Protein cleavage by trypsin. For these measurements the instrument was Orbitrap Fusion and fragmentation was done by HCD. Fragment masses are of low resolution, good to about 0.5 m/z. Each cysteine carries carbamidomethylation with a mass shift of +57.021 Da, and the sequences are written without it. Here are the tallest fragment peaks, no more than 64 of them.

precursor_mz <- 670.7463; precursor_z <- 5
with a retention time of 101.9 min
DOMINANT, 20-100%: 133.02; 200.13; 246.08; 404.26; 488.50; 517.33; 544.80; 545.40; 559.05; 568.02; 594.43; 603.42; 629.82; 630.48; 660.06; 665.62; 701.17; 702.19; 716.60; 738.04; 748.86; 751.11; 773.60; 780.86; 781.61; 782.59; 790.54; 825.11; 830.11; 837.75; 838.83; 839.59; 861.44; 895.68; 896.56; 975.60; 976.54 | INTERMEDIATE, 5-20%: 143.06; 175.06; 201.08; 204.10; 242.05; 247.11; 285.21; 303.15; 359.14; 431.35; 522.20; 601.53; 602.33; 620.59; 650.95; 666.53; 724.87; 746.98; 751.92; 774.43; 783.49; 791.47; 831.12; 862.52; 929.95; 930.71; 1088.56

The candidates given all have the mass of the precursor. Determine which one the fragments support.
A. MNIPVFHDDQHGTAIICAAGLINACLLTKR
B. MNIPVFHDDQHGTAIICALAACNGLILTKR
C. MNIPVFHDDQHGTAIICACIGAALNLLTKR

Option A. Matching the b and y ions to the spectrum gives 32 for A, 22 for B and 22 for C.

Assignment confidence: 99%
Assigned peaks: 175.06 [y(1)], 246.08 [b(2)], 285.21 [y(2)-18], 303.15 [y(2)], 359.14 [b(3)], 404.26 [y(3)], 431.35 [y(7)^2], 488.50 [y(8)^2], 517.33 [y(4)], 601.53 [y(10)^2], 630.48 [y(5)], 650.95 [b(17)^3], 665.62 [y(12)^2], 701.17 [y(13)^2], 746.98 [b(13)^2], 782.59 [b(14)^2], 790.54 [y(6)], 791.47 [y(6) iso1], 830.11 [b(15)-18^2], 837.75 [y(15)^2], 838.83 [b(15)^2], 861.44 [y(7)], 862.52 [y(7) iso1], 895.68 [b(16)^2], 929.95 [y(17)^2], 975.60 [y(8)], 976.54 [y(8) iso1], 1088.56 [y(9)]